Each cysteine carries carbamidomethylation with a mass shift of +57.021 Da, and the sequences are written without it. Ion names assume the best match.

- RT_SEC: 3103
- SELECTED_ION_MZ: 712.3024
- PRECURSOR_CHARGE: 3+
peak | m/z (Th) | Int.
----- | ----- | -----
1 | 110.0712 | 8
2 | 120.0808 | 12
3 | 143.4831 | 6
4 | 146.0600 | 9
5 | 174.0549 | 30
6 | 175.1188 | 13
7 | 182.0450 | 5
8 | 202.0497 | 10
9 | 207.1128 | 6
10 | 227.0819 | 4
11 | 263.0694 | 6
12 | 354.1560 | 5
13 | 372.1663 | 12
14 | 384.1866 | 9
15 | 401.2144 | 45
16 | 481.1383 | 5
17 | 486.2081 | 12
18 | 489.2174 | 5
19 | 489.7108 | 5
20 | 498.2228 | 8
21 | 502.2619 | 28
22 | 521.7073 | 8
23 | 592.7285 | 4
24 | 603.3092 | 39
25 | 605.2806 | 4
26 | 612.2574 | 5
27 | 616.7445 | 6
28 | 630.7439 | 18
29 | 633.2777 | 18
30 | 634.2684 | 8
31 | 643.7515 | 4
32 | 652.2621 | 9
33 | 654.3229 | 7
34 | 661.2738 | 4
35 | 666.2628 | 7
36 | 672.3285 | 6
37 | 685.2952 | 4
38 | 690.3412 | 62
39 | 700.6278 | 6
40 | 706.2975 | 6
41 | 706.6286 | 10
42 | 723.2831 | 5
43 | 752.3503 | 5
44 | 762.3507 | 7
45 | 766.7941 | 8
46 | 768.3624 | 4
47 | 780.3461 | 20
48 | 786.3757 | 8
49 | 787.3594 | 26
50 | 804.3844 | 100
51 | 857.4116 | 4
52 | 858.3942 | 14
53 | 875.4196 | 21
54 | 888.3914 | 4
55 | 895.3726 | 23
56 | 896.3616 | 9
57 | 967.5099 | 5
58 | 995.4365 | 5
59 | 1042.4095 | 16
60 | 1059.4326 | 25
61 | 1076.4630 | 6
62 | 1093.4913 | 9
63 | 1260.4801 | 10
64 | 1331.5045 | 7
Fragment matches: y1 +R (175.1188), y3 +PE (401.2144), y4 +T (502.2619), y5 +T (603.3092), y6 +S (690.3412), y7 +N (804.3844), y8 +A (875.4196), y9 +W(diox) (1093.4913), y15(3+) (634.2684), b3 +SFH (372.1663), b4 +N (486.2081), b5 +F (633.2777), b6 +F (780.3461), b7 +D (895.3726), b8 +M(ox) (1042.4095), b8(2+) (521.7073), b9 +W(diox) (1260.4801), b9(2+) (630.7439), b10 +A (1331.5045), b10(2+) (666.2628), b11(2+) +N (723.2831), b12(2+) +S (766.7941), y3-NH3 (384.1866), y6-H2O (672.3285), y7-H2O (786.3757), y7-NH3 (787.3594), y8-H2O (857.4116), y8-NH3 (858.3942), y9-NH3 (1076.4630), y10-NH3(2+) (612.2574), b3-H2O (354.1560), a2 (207.1128), a5 (605.2806), a6 (752.3503), prec-H2O(3+) (706.2975), prec-NH3(3+) (706.6286), internal-DM(ox) (263.0694), internal-DM(ox)W(diox) (481.1383), Imm-H (110.0712), Imm-F (120.0808)
Interpretation: SFHNFFDM(ox)W(diox)ANSTTPER
Estimated probability: 0.90
Could also be: none
Elemental formula: C94H127N25O31S; Monoisotopic mass: 2133.8851 Da; Precursor mass error: +0.1 ppm; Intensity explained: 77%; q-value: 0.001; Taxon: Caenorhabditis elegans; Neutral mass: 2133.885 Da; Order not fixed by the main ion series: S1-F2, P15-E16

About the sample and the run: Derived from Caenorhabditis elegans. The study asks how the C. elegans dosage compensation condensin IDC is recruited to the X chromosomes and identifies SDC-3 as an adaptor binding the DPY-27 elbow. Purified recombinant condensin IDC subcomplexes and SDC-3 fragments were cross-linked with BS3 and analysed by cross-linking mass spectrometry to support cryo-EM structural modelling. Sample conditions: treatment: BS3 cross-linking; dose: 0.5 mM BS3; extract: in-gel trypsin digest of cross-linked bands. Protease: trypsin. Source instrument: Orbitrap Ascend.